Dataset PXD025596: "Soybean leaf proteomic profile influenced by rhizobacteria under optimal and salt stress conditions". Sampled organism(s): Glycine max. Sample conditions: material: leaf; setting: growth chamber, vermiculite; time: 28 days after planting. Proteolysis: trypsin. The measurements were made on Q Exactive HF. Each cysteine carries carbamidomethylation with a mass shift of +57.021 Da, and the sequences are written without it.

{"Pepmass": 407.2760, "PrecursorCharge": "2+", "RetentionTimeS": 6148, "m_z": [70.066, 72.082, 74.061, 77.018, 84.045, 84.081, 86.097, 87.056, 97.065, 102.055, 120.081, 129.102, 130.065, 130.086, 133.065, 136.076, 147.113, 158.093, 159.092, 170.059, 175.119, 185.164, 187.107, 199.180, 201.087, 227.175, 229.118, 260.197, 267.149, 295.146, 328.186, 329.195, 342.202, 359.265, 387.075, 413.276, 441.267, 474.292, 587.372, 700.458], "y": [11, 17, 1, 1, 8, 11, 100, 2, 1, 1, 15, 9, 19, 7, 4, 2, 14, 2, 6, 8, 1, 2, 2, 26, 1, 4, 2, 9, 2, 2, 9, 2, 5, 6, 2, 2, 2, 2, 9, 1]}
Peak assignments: 147.113: y1 +K; 260.197: y2 +L; 359.265: y3 +V; 474.292: y4 +D; 587.372: y5 +L; 700.458: y6 +L; 227.175: b2 +LL; 129.102: y1-H2O; 130.086: y1-NH3; 199.180: a2; 229.118: internal-LD; 328.186: internal-LDV; 342.202: internal-LLD; 441.267: internal-LLDV; 72.082: Imm-V; 84.081: Imm-K-NH3; 86.097: Imm-L/I
Peptide: LLLDVLK (probable, 85%); alternatively ILLDVLK (unlikely, 5%); alternatively LIIDVLK (unlikely, 5%)
The I/L forms fit the peaks equally well.
Modified residues: none | Elemental formula: C39H72N8O10 | Precursor error: +0.4 ppm | Share of listed intensity explained: 71% | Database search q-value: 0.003 | Precursor neutral mass: 812.537 Da | Order taken from the database: none